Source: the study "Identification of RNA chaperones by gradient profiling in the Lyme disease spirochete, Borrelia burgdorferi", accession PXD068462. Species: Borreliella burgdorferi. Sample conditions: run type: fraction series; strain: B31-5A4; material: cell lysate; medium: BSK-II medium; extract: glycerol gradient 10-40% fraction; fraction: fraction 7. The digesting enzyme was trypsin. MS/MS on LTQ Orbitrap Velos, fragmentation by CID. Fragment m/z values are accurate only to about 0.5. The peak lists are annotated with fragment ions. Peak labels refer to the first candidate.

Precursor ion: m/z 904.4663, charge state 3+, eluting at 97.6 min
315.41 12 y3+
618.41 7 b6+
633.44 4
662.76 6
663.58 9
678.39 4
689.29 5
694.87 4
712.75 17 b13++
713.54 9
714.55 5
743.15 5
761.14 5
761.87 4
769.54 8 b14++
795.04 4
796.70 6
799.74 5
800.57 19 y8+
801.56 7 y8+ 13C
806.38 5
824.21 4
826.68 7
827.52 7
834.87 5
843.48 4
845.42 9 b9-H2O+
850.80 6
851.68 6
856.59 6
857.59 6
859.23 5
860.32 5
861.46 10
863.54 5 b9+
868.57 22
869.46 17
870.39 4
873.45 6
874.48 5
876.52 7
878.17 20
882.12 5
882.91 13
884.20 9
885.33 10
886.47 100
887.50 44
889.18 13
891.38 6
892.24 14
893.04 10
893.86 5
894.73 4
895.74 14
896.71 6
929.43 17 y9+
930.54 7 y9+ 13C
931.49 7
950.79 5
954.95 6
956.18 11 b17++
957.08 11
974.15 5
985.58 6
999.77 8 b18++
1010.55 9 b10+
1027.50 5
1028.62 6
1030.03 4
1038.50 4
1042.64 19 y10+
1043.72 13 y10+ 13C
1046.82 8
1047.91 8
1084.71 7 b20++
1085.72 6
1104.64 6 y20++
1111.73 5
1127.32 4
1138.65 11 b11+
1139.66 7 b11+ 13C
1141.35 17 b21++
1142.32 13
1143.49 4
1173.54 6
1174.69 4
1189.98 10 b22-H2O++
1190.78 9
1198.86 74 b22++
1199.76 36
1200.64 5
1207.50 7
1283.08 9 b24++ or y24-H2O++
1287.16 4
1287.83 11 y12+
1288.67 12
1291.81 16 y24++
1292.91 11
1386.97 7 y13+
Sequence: KGLGFDASSFKWVNMIESGIIDPAK with an M+1 precursor
Confidence: 80%
Competing matches: KGLGFDASSFKWVN(+0.98)MIESGIIDPAK, 5%
Source protein: Chaperonin GroEL (groEL, P0C923); Position in protein: 474-498; Taxon: Borreliella burgdorferi